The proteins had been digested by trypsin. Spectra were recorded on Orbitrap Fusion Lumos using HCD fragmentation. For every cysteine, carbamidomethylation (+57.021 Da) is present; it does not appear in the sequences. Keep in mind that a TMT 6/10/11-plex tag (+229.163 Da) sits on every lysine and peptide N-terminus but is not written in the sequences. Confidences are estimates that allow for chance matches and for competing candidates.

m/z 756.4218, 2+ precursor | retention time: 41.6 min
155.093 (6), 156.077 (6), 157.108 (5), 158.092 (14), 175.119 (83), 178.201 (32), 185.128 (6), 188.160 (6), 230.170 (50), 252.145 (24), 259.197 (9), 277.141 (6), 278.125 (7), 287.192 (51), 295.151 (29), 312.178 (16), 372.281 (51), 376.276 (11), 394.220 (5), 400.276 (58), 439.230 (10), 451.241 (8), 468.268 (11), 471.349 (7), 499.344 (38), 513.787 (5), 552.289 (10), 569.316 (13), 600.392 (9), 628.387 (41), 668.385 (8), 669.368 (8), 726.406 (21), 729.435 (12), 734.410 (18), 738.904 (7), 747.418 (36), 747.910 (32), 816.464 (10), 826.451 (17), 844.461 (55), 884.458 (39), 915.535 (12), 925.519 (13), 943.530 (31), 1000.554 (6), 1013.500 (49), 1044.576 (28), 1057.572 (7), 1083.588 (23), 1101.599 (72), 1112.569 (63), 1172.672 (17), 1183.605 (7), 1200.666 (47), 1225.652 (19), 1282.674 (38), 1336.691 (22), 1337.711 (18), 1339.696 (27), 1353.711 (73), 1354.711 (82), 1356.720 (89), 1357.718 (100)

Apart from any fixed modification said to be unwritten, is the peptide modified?
No modifications to list.

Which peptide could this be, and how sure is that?
GIVEESVTGVHR 99%

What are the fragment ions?
175.119 -> y1 | 312.178 -> y2 | 468.268 -> y4 | 569.316 -> y5 | 668.385 -> y6 | 884.458 -> y8 | 1013.500 -> y9 | 1112.569 -> y10 | 1225.652 -> y11 | 287.192 -> b1 | 400.276 -> b2 | 499.344 -> b3 | 628.387 -> b4 | 844.461 -> b6 | 943.530 -> b7 | 1044.576 -> b8 | 1101.599 -> b9 | 1200.666 -> b10 | 669.368 -> b11++ | 157.108 -> y1-H2O | 158.092 -> y1-NH3 | 295.151 -> y2-NH3 | 394.220 -> y3-NH3 | 451.241 -> y4-NH3 | 552.289 -> y5-NH3 | 826.451 -> b6-H2O | 925.519 -> b7-H2O | 1083.588 -> b9-H2O | 259.197 -> a1 | 372.281 -> a2 | 471.349 -> a3 | 600.392 -> a4 | 816.464 -> a6 | 915.535 -> a7 | 1172.672 -> a10 | 747.418 -> parent-H2O++ | 747.910 -> parent-NH3++ | 230.170 -> whole tag